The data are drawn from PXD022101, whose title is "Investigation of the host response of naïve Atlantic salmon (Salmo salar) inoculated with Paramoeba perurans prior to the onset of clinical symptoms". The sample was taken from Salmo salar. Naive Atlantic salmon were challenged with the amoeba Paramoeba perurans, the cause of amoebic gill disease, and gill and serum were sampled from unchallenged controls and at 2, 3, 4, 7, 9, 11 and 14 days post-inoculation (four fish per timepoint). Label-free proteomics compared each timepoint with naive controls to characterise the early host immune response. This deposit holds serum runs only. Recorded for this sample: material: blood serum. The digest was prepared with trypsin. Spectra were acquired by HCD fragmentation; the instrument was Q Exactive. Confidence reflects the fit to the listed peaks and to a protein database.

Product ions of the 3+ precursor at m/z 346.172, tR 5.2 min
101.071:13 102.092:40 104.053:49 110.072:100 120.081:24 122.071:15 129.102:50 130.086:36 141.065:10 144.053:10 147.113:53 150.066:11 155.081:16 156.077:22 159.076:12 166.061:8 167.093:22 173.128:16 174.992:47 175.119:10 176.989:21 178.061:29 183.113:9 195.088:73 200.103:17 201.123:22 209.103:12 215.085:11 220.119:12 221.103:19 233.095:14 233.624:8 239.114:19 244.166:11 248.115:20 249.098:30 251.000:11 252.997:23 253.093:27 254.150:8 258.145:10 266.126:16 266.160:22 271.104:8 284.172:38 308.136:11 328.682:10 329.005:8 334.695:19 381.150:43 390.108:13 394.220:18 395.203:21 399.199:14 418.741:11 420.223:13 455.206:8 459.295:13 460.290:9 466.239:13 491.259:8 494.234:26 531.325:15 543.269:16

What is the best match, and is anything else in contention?
1) GHADLMQHK, almost certain

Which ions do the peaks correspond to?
[(110.072, "imm. H"), (195.088, "b2+"), (147.113, "y1+"), (129.102, "y1-H2O+"), (104.053, "imm. M"), (381.150, "b4+"), (284.172, "y2+"), (130.086, "y1-NH3+"), (494.234, "b5+"), (167.093, "a2+"), (266.160, "y2-H2O+"), (395.203, "y3-NH3+"), (248.115, "b3-H2O+"), (394.220, "y3-H2O+"), (266.126, "b3+"), (543.269, "y4+"), (466.239, "a5+"), (101.071, "imm. Q"), (328.682, "y5++")]

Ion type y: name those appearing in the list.
y1, y2, y4 and y5.

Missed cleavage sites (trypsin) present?
There are none.